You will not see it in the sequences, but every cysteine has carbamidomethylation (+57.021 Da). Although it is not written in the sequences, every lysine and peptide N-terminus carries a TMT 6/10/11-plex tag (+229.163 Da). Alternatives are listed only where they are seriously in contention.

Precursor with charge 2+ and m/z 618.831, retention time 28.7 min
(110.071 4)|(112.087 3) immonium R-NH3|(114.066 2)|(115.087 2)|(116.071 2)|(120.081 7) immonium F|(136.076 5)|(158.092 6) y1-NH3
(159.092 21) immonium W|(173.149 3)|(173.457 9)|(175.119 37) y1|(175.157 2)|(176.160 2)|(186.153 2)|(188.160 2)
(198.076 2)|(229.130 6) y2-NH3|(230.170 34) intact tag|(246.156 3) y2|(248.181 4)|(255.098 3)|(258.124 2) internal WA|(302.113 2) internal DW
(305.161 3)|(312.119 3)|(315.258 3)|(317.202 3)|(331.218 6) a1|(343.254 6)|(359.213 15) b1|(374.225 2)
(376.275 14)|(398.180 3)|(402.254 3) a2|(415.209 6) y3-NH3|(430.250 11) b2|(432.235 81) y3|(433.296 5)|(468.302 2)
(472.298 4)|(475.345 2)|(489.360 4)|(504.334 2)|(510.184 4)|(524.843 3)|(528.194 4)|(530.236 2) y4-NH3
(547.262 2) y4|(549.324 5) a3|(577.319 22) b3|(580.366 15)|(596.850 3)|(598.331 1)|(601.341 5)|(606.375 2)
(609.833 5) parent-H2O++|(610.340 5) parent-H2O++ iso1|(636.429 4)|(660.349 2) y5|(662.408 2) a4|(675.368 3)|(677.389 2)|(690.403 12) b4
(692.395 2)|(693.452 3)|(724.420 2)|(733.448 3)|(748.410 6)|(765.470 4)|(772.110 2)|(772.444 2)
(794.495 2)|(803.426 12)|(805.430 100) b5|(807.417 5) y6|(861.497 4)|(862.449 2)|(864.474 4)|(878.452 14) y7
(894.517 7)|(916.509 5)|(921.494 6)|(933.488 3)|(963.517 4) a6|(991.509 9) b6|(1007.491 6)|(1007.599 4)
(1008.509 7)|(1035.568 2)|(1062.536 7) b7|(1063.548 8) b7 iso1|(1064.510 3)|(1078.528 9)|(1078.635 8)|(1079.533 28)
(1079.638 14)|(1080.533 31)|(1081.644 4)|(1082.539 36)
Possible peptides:
1. EAFIDWAR (99%)
Chemical formula: C55[13C]4H86N13[15N]O15; Monoisotopic mass: 1235.6502 Da; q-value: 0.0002; Measured neutral mass: 1235.647 Da

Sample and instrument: The material is from Homo sapiens. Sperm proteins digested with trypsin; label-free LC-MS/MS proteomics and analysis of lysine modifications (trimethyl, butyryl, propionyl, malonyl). Sample conditions: material: sperm from semen; clinical group: normal. Enzyme used for proteolysis: trypsin. How were the spectra acquired? On Orbitrap Fusion, using HCD.